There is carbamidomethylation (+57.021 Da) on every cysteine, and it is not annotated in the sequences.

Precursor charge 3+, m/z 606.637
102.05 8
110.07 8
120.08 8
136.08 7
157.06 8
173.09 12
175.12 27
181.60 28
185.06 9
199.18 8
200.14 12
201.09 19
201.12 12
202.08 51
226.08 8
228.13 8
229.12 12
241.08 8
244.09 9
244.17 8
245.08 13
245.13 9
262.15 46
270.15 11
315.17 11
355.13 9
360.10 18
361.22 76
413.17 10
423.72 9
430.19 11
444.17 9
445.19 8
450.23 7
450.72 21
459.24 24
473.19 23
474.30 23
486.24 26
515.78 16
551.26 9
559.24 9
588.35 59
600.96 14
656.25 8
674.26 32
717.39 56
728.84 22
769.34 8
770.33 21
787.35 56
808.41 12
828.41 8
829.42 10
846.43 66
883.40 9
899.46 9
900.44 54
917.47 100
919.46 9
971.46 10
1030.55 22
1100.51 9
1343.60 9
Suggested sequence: NSISDDRLETQSLPSR
Match probability: 0.50
Lower-ranked matches: anything else - 0.50
Neutral mass: 1816.889 Da
Fragment matches:
ion	m/z
immonium E	102.05
y1	175.12
b2-17	185.06
b2	202.08
y4-17(2+)	228.13
y2-17	245.13
y2	262.15
b3	315.17
y8-18(2+)	450.23
y8-17(2+)	450.72
y8(2+)	459.24
y9(2+)	515.78
parent-17(3+)	600.96
y8-18	899.46
y8-17	900.44
y8	917.47
y9	1030.55

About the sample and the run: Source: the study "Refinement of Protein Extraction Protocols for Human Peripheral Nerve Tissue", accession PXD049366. The biological material was derived from Homo sapiens. The sample: material: sural nerve tissue, fresh frozen; extract: RIPA buffer then 8 M urea, Bullet Blender; dose: 4700 µg tissue. For digestion, trypsin was used. Instrument = Orbitrap Eclipse; fragmentation = HCD.